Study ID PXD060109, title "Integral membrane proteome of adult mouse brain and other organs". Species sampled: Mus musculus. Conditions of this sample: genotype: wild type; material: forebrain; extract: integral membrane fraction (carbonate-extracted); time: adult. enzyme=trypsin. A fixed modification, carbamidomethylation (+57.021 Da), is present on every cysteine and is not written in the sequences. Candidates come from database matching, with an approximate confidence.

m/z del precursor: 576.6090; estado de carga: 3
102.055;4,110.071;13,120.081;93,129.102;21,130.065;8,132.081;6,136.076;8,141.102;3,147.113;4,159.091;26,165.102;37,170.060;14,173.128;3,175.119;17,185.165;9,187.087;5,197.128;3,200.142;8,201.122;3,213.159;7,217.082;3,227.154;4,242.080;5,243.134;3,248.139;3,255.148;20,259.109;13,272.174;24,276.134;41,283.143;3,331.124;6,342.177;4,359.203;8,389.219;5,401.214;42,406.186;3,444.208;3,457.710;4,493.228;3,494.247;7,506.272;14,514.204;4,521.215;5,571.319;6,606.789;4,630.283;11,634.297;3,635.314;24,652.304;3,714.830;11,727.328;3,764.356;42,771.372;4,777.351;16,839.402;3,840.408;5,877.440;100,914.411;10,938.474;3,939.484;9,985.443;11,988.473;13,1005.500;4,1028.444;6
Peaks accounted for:
- Imm-E, 102.055
- Imm-H, 110.071
- Imm-F, 120.081
- Imm-W, 159.091
- y1, 175.119
- a2, 272.174
- internal SEN, 331.124
- a3, 359.203
- y3, 401.214
- internal LSEN, 444.208
- y8++, 457.710
- y9++, 493.228
- b11++, 606.789
- b5, 630.283
- y13++, 714.830
- y14++, 771.372
- y7, 777.351
- y8, 914.411
- y9, 985.443
Proposed peptide: WLSENIAHFGGDPER - 99%
Elemental formula: C77H110N22O24
Calculated monoisotopic mass: 1726.8063 Da
Backbone bonds with an ion: 9 of 14
Protein match: Neuroligin-2 (Nlgn2, Q69ZK9)
Residues the ladder does not order: S3-N5, F9-G11, P13-E14
Probably co-isolated: FQLEEFSPR (2+, m/z 576.79): b2 276.134, b3 389.219, y4 506.272, y5 635.314, y6 764.356, y7 877.440, y8 1005.500